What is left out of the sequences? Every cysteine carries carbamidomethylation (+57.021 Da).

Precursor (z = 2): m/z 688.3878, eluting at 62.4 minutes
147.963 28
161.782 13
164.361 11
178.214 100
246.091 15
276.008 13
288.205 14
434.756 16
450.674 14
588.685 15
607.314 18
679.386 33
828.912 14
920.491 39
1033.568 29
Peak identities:
288.205 y2 +LR
920.491 y6
1033.568 y7 +I
679.386 prec-18(2+)
Putative peptide: QTIINK[+114.0429]FELR
Confidence: 90%
Other candidates: n/a
Modified residues: a diglycine remnant of ubiquitin on K6
Formula: C61H102N18O18
Precursor error: -0.7 ppm
Explained intensity: 31%
Cleavages seen: 3 of 9
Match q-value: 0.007
Source protein: Pericentrin (PCNT, O95613)
Protein positions: 783-792
Organism: Homo sapiens
Order not shown by the fragments: Q1-I3, N5-E8, L9-R10

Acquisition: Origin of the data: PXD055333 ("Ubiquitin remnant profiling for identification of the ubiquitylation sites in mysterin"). Organism(s): Homo sapiens. Recorded for this sample: strain: HEK293T; material: cells; genotype: mysterin RING finger mutant (H4014N) overexpression; extract: K-ε-GG ubiquitin remnant peptide enrichment. The sample was digested using trypsin. MS instrument: Orbitrap Fusion Lumos | fragmentation: HCD.